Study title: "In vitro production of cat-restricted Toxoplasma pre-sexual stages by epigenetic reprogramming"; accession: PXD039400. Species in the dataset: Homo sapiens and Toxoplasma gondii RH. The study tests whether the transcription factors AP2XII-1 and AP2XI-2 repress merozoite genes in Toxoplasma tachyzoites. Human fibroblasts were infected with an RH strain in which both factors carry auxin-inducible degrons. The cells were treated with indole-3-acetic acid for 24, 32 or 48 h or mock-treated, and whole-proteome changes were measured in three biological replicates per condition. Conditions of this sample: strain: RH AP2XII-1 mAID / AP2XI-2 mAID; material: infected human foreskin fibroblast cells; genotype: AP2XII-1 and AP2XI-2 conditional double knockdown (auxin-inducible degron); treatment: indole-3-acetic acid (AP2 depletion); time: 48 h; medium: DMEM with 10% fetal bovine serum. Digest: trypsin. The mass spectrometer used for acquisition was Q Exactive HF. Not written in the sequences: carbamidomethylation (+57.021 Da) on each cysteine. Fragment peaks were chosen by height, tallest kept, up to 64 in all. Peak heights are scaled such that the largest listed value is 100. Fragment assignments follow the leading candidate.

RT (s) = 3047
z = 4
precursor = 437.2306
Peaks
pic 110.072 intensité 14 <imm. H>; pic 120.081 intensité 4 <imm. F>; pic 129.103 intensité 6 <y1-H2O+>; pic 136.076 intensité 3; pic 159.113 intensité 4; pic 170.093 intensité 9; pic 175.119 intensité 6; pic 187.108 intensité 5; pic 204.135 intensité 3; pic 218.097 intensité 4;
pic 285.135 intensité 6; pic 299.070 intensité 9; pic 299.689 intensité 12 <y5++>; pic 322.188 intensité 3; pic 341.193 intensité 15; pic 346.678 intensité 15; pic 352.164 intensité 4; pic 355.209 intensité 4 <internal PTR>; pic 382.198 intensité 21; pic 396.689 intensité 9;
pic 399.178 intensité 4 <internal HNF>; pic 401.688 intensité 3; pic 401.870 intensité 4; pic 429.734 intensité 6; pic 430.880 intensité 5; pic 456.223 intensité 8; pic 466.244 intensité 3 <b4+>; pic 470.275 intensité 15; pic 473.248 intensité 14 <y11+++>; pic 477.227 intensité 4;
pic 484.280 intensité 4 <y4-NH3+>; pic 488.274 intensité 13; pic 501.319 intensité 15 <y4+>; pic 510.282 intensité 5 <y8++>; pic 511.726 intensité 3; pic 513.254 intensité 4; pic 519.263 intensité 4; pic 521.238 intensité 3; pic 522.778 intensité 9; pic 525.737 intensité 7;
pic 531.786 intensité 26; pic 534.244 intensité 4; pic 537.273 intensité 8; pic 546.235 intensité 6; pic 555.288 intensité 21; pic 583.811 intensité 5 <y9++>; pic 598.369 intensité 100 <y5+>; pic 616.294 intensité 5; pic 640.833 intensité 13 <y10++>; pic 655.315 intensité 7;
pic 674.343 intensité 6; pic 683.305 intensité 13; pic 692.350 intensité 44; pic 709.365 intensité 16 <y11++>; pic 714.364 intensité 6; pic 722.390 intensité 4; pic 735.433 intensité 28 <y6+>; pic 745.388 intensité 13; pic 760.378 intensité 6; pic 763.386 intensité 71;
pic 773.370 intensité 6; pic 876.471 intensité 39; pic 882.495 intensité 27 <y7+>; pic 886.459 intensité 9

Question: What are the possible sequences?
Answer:
- NTIHNFHFHPTRPK [0.99]